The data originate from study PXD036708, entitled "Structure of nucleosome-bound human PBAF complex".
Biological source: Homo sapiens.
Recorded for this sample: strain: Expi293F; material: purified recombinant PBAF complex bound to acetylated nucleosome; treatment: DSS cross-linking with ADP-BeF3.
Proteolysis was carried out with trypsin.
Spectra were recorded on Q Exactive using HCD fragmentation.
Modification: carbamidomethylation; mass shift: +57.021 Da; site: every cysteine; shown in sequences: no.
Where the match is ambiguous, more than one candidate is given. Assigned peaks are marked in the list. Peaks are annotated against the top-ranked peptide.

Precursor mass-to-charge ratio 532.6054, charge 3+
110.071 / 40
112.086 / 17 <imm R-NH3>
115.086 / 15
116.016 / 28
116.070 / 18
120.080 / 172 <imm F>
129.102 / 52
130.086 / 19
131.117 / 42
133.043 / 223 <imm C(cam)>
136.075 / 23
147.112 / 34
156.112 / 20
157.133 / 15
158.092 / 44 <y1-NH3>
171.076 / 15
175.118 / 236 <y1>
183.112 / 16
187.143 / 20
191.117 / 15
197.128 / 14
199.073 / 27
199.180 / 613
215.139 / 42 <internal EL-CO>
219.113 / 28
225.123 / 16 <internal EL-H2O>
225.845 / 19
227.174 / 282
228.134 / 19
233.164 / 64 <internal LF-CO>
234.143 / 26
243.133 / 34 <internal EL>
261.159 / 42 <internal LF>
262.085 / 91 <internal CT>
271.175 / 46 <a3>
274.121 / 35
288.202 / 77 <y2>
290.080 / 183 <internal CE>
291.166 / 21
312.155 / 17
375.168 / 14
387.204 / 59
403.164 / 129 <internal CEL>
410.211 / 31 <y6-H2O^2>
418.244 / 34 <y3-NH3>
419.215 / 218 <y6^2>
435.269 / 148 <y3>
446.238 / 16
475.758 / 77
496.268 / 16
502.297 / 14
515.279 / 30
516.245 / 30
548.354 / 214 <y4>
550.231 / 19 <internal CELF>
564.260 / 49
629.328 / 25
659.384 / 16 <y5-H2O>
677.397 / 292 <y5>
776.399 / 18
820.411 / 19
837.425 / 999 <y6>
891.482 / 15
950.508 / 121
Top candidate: LGQCTKACELFLR
Match probability: 0.90
PTMs: only the fixed ones; Calculated mass: 1594.7960 Da; Precursor error: -1.0 ppm